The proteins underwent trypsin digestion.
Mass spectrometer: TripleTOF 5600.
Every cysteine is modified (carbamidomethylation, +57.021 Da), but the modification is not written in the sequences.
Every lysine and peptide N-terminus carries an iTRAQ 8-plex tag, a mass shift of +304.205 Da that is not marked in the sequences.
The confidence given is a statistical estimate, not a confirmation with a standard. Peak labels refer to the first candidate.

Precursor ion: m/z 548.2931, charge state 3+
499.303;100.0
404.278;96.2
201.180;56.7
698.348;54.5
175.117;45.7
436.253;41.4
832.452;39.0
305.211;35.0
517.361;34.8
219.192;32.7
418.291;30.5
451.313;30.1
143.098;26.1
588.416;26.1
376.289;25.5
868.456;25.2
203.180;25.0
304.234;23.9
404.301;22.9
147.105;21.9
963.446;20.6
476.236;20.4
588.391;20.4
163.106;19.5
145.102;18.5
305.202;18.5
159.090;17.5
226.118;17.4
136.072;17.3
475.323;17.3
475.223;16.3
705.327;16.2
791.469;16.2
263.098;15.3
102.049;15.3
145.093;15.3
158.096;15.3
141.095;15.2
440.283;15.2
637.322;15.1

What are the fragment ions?
- 175.117: y1
- 305.211: intact tag
- 436.253: b1
- 499.303: y4
- 698.348: b3
- 868.456: b5

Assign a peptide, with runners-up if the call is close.
MFDLGFEPQVR - secure, 99%

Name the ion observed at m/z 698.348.
The ion observed at m/z 698.348 is b3. It represents the first 3 residues (MFD), charge 1+.

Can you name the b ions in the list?
b1, b3 and b5.

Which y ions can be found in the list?
y1 and y4.